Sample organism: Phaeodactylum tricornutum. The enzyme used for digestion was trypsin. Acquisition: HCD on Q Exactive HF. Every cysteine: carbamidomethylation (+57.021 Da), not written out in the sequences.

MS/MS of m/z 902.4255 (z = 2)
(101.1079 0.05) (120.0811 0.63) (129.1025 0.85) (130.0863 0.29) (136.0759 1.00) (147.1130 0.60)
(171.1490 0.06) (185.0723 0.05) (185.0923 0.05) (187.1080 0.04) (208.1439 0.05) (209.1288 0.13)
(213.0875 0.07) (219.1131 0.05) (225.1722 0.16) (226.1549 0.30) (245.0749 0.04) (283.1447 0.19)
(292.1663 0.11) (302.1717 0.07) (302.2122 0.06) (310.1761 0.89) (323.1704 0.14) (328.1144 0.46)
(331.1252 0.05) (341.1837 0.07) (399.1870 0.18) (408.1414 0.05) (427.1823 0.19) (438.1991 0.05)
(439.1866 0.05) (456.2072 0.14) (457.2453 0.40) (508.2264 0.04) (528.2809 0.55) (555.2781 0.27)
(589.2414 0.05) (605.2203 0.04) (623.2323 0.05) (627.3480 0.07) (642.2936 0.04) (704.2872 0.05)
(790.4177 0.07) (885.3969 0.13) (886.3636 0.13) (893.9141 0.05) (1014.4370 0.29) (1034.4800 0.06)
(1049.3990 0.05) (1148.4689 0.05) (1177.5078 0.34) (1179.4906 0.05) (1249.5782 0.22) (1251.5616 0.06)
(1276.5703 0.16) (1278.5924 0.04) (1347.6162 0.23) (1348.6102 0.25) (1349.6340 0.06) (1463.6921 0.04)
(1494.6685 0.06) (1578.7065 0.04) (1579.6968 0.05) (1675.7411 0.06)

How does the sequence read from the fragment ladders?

The precursor sits at m/z 902.4255 with charge 2+, so the neutral mass is 1802.836 Da.

The y series is read from the C-terminus and starts from water plus a proton (19.018):
y1 147.1130: +128.0952 = K
y2 310.1761: +163.0631 = Y
y3 457.2453: +147.0692 = F
y4 528.2809: +71.0356 = A
y5 627.3480: +99.0671 = V
y6 790.4177: +163.0697 = Y
y8 1034.4800: +244.0623 = possibly D + E (order not shown)
y10 1249.5782: +215.0982 = possibly N + T, or Q + S (order not shown)
y12 1463.6921: +214.1139 = possibly D + V, or L/I + T (order not shown)
y13 1578.7065: +115.0144 = D
y14 1675.7411: +97.0346 = P
Final y -> MH+: 128.10 = K

Reading from the N-terminal end, the b series starts at a proton (1.007):
b2 226.1549: +225.1476 = possibly K + P (order not shown)
b3 341.1837: +115.0288 = D
b4 456.2072: +115.0235 = D
b5 555.2781: +99.0709 = V
b? 885.3969: +330.1188 = a gap, not read here
b? 1014.4370: +129.0401 = E
b? 1177.5078: +163.0708 = Y
b? 1276.5703: +99.0625 = V
b? 1347.6162: +71.0459 = A
b? 1494.6685: +147.0523 = F
Mass difference, last b ion to MH+ minus H2O: 291.16 = possibly K + Y (order not shown)

Given the precursor mass, the b ion at 885.3969 and the y ion at 1034.4800 break bonds that are 115.03 apart: D

Together the steps give KPDDV<gap 215.0982>DEYVAFYK, with each open stretch written as its mass.

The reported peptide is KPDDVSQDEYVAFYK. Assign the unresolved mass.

215.0982 = SQ (calculated 215.091)
Whole peptide: calculated 1802.836 Da, measured 1802.836.

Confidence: 0.99
Ions assigned: {"136.0759": "imm(Y)", "310.1761": "y2", "129.1025": "y1-H2O", "120.0811": "imm(F)", "147.1130": "y1", "528.2809": "y4", "328.1144": "int(PDD)", "457.2453": "y3", "1177.5078": "b10", "226.1549": "b2", "130.0863": "y1-NH3", "1014.4370": "b9", "555.2781": "b5", "1348.6102": "b12 13C", "1347.6162": "b12", "1249.5782": "y10", "427.1823": "int(PDDV)", "1276.5703": "b11", "323.1704": "b3-H2O", "456.2072": "b4", "209.1288": "b2-NH3", "885.3969": "b8", "292.1663": "y2-H2O", "213.0875": "int(PD)", "627.3480": "y5", "341.1837": "b3", "790.4177": "y6", "1494.6685": "b13", "1034.4800": "y8", "1675.7411": "y14", "208.1439": "b2-H2O", "185.0923": "int(PD-CO)", "438.1991": "b4-H2O", "408.1414": "int(DEY)", "331.1252": "int(SQD)", "101.1079": "a1", "219.1131": "int(AF)", "893.9141": "prec-NH3^2+", "439.1866": "b4-NH3", "1579.6968": "y13 13C", "245.0749": "int(DE)", "187.1080": "int(VS)", "1578.7065": "y13", "1463.6921": "y12"}